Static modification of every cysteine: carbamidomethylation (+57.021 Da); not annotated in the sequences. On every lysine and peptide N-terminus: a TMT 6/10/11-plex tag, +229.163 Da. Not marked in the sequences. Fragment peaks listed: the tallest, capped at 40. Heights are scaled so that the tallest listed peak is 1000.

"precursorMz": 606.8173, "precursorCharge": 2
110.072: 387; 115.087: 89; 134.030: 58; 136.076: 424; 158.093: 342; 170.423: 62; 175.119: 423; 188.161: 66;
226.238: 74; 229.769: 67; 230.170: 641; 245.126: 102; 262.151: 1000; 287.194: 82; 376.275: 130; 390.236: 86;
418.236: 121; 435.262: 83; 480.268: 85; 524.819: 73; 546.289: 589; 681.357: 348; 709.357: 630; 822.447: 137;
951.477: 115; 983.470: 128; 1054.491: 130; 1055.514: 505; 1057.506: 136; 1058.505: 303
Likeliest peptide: GMQYLESR, probability 0.99
Modifications: only the fixed ones | Molecular formula: C49[13C]4H86N13[15N]O16S | Explained intensity: 68% | From protein: Fibroblast growth factor receptor 4 (FGFR4, P22455) | Residues: 599-606 | Neutral mass: 1211.620 Da | Order not fixed by the main ion series: none
Peak labels: imm Y 136.076 | y1-NH3+ 158.093 | y1+ 175.119 | tag ion 230.170 | y2-NH3+ 245.126 | y2+ 262.151 | b1+ 287.194 | a2+ 390.236 | b2+ 418.236 | b3+ 546.289 | a4+ 681.357 | b4+ 709.357 | b5+ 822.447 | b6+ 951.477

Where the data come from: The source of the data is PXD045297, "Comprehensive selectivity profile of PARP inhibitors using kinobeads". Origin (species): Homo sapiens. Sample details: material: lysate mix of HEK293, K-562, HepG2 cells and placenta; method: kinobeads pull-down, TMT labelled. Proteolysis: trypsin.